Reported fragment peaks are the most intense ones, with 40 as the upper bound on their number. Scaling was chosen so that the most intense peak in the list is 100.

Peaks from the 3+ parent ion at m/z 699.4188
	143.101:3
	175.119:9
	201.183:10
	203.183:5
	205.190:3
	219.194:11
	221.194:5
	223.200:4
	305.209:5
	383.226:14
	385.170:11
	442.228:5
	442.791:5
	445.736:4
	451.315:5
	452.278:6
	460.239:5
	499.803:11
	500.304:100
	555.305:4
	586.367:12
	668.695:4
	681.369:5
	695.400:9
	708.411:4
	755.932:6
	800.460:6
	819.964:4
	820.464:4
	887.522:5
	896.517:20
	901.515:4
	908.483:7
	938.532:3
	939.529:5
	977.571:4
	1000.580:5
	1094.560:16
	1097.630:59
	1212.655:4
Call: [+304.2054]-FK[+304.2054]DPSIVDQVLAR
Reliability: near certain, 99%
Elemental formula: C81[13C]14H158N24[15N]2O26
Calculated monoisotopic mass: 2095.2251 Da
Error: +4.5 ppm
Intensity explained: 61%
Bonds covered: 8 of 12
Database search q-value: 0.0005
Protein match: Serine-tRNA synthetase type1 N-terminal domain-containing protein (PTTT1_LOCUS16384, A0A8J9X3J7)
Annotation: 500.30 b3++, 1097.63 y10, 896.52 y8-NH3, 586.37 y5, 175.12 y1, 800.46 y7, 755.93 b8++, 452.28 b1, 1000.58 y9, 305.21 cleaved tag, 442.23 internal VDQV, 442.79 b2++, 820.46 b9++ M+1, 819.96 b9++, 1212.66 y11

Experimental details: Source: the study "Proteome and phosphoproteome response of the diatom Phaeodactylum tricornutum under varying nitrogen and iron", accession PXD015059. Sample source (organism): Phaeodactylum tricornutum. The sample: material: cells. Protein digestion was performed with trypsin. Data were collected on LTQ Orbitrap Velos.